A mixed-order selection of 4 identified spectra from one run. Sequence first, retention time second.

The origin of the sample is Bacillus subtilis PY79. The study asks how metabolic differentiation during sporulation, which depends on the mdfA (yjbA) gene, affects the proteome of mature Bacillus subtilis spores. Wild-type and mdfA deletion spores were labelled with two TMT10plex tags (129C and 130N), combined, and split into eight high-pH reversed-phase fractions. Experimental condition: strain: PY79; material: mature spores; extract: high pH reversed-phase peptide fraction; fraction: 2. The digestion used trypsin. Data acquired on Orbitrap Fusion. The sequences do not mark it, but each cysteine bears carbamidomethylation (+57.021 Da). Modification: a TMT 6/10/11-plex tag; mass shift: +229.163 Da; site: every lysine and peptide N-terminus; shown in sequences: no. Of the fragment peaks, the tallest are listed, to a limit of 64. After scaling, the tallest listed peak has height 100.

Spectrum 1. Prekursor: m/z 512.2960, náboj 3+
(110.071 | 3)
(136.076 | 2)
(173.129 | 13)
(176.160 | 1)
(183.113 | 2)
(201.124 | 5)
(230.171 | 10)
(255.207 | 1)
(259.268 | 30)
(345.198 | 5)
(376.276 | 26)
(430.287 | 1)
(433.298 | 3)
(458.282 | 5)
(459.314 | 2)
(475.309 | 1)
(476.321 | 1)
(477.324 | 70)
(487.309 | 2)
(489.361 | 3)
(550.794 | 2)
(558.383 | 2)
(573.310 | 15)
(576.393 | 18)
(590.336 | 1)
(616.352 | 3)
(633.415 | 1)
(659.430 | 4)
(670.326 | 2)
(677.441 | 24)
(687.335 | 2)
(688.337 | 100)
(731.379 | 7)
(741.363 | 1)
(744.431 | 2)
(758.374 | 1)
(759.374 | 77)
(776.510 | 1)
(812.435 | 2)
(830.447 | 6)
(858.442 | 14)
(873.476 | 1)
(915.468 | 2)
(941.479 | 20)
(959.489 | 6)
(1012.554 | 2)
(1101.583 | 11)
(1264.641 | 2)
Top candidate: DLDDAVTVTK (firm)
Peaks accounted for: 688.337 b4, 759.374 b5, 477.324 y2, 376.276 y1, 677.441 y4, 941.479 b7-18, 576.393 y3, 573.310 b3, 858.442 b6, 173.129 int. VT-28, 230.171 whole tag, 731.379 a5, 959.489 b7, 830.447 a6, 345.198 b1, 201.124 int. VT, 458.282 b2, 659.430 y4-18, 183.113 int. VT-18, 558.383 y3-18, 670.326 b4-18, 459.314 y2-18, 430.287 a2, 776.510 y5, 741.363 b5-18
Retention time: 52.4 min

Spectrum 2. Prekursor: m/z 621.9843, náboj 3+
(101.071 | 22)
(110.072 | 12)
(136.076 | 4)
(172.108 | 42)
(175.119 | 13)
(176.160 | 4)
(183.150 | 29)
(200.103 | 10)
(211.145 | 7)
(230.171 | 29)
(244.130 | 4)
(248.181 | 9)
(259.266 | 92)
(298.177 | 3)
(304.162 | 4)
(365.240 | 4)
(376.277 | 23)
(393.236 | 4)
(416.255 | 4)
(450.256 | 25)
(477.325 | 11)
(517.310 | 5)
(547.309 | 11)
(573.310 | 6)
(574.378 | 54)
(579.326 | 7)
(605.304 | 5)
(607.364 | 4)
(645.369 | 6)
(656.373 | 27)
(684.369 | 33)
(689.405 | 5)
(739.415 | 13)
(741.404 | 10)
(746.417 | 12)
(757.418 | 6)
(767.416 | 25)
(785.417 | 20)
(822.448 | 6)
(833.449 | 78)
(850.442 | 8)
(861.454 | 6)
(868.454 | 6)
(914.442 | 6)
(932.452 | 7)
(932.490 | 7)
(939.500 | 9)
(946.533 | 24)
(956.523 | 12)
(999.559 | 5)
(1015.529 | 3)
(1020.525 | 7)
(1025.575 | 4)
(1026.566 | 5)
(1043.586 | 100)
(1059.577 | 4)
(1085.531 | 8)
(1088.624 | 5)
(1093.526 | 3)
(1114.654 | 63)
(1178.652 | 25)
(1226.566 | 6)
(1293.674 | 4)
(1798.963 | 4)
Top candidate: YGPHTM(ox)AGDDPTK (firm)
Peaks accounted for: 574.378 y3, 684.369 b4, 230.171 whole tag, 656.373 a4, 450.256 b2, 376.277 y1, 785.417 b5, 110.072 imm H, 547.309 b3, 477.325 y2, 932.490 y7, 932.452 b6, 757.418 a5, 861.454 y6, 914.442 b6-18, 1226.566 b10-64, 868.454 b6-64, 689.405 y4, 393.236 b1, 136.076 imm Y, 365.240 a1, 1015.529 y8-64
Retention time: 27.6 min

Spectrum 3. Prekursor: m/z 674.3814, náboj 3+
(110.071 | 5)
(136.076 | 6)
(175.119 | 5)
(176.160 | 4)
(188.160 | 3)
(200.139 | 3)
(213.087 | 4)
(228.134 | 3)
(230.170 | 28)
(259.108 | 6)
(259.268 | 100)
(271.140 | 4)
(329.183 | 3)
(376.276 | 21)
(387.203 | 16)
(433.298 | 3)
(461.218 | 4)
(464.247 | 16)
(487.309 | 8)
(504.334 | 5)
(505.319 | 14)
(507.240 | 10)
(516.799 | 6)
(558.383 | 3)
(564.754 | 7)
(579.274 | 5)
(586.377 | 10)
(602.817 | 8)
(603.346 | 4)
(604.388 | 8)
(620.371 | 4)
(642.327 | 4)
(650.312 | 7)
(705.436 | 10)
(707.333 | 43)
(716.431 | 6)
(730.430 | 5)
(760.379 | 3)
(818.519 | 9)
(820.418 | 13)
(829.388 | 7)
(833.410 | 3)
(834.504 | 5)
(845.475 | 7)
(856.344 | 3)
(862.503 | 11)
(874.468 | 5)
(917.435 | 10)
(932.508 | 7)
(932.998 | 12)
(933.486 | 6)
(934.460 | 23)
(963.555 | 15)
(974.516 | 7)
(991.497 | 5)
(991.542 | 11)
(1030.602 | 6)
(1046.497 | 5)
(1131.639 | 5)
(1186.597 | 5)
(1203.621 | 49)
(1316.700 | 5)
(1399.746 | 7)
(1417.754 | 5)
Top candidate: AYRLEEPDLTVEK (firm)
Peaks accounted for: 1203.621 b8, 230.170 whole tag, 376.276 y1, 505.319 y2, 991.542 b6, 862.503 b5, 705.436 y4, 586.377 y3-18, 818.519 y5, 487.309 y2-18, 604.388 y3, 845.475 b5-17, 1399.746 b10-18, 974.516 b6-17, 136.076 imm Y, 1030.602 y7, 716.431 b4-17, 1417.754 b10, 1316.700 b9, 834.504 a5, 1186.597 b8-17, 603.346 b3-17, 620.371 b3
Retention time: 60.4 min

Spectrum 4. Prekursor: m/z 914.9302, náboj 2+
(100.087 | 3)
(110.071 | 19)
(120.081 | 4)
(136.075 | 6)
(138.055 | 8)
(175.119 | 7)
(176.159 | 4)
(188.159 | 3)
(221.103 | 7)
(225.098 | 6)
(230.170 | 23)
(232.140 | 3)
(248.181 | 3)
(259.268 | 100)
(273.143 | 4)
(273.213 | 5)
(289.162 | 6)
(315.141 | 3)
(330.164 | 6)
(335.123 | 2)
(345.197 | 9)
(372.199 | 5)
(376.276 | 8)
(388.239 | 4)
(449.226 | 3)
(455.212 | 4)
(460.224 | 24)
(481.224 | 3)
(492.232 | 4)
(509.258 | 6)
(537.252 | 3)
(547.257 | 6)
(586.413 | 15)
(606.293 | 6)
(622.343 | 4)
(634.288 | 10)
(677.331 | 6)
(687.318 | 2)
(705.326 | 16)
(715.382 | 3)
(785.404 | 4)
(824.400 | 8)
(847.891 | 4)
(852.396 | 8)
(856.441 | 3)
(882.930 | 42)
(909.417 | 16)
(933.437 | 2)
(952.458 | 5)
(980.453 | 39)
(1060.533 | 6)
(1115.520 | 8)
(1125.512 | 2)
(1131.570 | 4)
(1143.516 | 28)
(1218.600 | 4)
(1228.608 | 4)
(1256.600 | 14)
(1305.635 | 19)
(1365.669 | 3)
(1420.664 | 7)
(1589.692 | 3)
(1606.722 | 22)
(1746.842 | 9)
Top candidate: DDSSAFGAYLHM(ox)GGR (firm)
Peaks accounted for: 882.930 precursor-64^2+, 980.453 b8, 1143.516 b9, 460.224 b2, 230.170 whole tag, 110.071 imm H, 1305.635 y13-64, 909.417 b7, 705.326 b5, 1256.600 b10, 634.288 b4, 345.197 b1, 1115.520 a9, 852.396 b6, 824.400 a6, 1420.664 y14-64, 175.119 y1, 1060.533 y10-64, 677.331 a5, 136.075 imm Y, 289.162 y3, 547.257 b3, 606.293 a4, 509.258 y5-64, 952.458 a8, 372.199 y4-64, 1218.600 y12-64, 1131.570 y11-64, 785.404 y7-64, 622.343 y6-64, 1228.608 a10, 120.081 imm F, 856.441 y8-64, 232.140 y2, 687.318 b5-18, 1125.512 b9-18
Retention time: 49.2 min